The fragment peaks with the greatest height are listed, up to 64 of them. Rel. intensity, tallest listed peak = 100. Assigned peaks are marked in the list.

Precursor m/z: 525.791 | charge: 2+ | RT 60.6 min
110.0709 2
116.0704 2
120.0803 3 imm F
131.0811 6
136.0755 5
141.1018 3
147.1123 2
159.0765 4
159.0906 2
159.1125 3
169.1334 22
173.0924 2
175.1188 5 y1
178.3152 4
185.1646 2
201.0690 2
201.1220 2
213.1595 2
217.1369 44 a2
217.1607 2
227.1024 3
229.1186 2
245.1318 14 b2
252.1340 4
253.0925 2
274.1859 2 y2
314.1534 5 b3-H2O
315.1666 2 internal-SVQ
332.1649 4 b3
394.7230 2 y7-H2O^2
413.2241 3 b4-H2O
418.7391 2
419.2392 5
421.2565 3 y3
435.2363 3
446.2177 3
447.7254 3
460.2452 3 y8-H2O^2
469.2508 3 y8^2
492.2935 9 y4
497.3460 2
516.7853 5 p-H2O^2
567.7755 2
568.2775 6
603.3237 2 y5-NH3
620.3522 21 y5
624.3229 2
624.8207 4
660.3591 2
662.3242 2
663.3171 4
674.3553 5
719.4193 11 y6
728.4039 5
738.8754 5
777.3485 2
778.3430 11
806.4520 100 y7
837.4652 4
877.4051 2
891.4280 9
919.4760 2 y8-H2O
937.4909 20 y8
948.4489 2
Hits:
#1 IMSVQAFVR (99%)
PTMs: none | Elemental formula: C47H79N13O12S | Monoisotopic mass: 1049.5692 Da | Share of listed intensity explained: 62% | Bonds covered: 8 of 8 | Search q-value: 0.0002 | Observed mass: 1049.567 Da

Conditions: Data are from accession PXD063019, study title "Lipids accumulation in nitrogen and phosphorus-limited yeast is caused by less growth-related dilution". Organisms in this study: Yarrowia lipolytica and Rhodotorula toruloides. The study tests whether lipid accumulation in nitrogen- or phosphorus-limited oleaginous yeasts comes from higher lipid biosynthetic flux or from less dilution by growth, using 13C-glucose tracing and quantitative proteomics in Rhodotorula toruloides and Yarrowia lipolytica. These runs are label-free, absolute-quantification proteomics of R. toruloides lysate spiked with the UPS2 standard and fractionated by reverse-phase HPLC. Sample conditions: strain: IFO0880; material: cells; method: label-free data-dependent acquisition, Orbitrap Fusion Lumos. The proteins underwent trypsin digestion. Fragmentation method: HCD.